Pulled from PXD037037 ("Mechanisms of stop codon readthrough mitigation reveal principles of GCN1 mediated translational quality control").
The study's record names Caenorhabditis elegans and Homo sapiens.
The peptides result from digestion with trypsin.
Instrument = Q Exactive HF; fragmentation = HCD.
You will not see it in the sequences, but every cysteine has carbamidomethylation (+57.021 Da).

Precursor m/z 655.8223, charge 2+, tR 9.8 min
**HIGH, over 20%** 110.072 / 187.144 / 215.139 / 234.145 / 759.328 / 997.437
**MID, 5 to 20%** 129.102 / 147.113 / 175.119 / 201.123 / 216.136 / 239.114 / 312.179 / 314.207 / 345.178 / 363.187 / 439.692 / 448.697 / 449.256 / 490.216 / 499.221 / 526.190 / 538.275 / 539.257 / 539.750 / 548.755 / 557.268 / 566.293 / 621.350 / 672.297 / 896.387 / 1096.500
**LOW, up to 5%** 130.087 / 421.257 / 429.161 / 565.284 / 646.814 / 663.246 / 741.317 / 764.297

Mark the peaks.
147.113 y1+ | 234.145 y2+ | 363.187 y3+ | 557.268 y5+ | 672.297 y6+ | 759.328 y7+ | 896.387 y8+ | 448.697 y8++ | 997.437 y9+ | 499.221 y9++ | 1096.500 y10+ | 548.755 y10++ | 215.139 b2+ | 314.207 b3+ | 539.257 b10++ | 129.102 y1-H2O+ | 130.087 y1-NH3+ | 216.136 y2-H2O+ | 345.178 y3-H2O+ | 741.317 y7-H2O+ | 439.692 y8-H2O++ | 490.216 y9-H2O++ | 539.750 y10-H2O++ | 187.144 a2+ | 646.814 parent-H2O++ | 201.123 internal VT | 239.114 internal TH | 110.072 imm. H

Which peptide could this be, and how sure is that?
* TIVTHSDGHESK: 99%

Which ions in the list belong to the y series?
y1, y2, y3, y5, y6, y7, y8, y9 and y10.

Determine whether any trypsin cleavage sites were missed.
None present.

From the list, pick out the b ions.
b2, b3 and b10.

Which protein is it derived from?
Arrestin C-terminal-like domain-containing protein (arrd-25, Q17624, Caenorhabditis elegans), residues 419 to 430.